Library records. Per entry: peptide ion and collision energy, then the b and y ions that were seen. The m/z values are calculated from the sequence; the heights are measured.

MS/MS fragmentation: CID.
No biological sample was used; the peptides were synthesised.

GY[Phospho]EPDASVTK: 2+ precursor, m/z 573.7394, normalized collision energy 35
{1000.3659, 3} [b9] {899.3182, 3} [b8] {846.4203, 27} [y8]
{800.2498, 2} [b7] {717.3777, 100} [y7] {713.2178, 7} [b6]
{642.1807, 4} [b5] {620.3250, 3} [y6] {545.2286, 1} [y9²⁺]
{527.1537, 1} [b4] {505.2980, 9} [y5] {434.2609, 10} [y4]
{430.1010, 61} [b3] {347.2289, 3} [y3] {301.0584, 26} [b2]
{248.1605, 3} [y2]

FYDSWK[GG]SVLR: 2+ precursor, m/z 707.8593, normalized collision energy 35
{1267.6429, 2} [y9] {1240.5997, 19} [b9] {1127.5156, 12} [b8]
{1104.5796, 66} [y8] {1028.4473, 9} [b7] {989.5527, 51} [y7]
{941.4152, 44} [b6] {902.5207, 36} [y6] {716.4413, 63} [y5]
{699.2773, 51} [b5] {634.3251, 22} [y9²⁺] {620.8035, 2} [b9²⁺]
{564.2615, 2} [b8²⁺] {552.7935, 53} [y8²⁺] {514.7272, 2} [b7²⁺]
{513.1980, 9} [b4] {495.2800, 20} [y7²⁺] {474.3035, 100} [y4]
{471.2112, 1} [b6²⁺] {451.7640, 7} [y6²⁺] {426.1660, 27} [b3]
{387.2714, 14} [y3] {358.7243, 6} [y5²⁺] {311.1390, 12} [b2]
{288.2030, 18} [y2]

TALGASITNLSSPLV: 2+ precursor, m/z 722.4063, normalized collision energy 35
{1326.7263, 5} [b14] {1213.6423, 5} [b13] {1158.6365, 21} [y12]
{1116.5895, 100} [b12] {1101.6150, 3} [y11] {1030.5779, 45} [y10]
{1029.5575, 54} [b11] {943.5459, 30} [y9] {942.5255, 61} [b10]
{830.4618, 59} [y8] {829.4414, 12} [b9] {729.4141, 2} [y7]
{715.3985, 1} [b8] {615.3712, 32} [y6] {614.3508, 31} [b7]
{502.2871, 33} [y5] {501.2667, 5} [b6] {415.2551, 46} [y4]
{414.2347, 17} [b5] {343.1976, 3} [b4] {328.2231, 90} [y3]
{286.1761, 6} [b3] {231.1703, 4} [y2]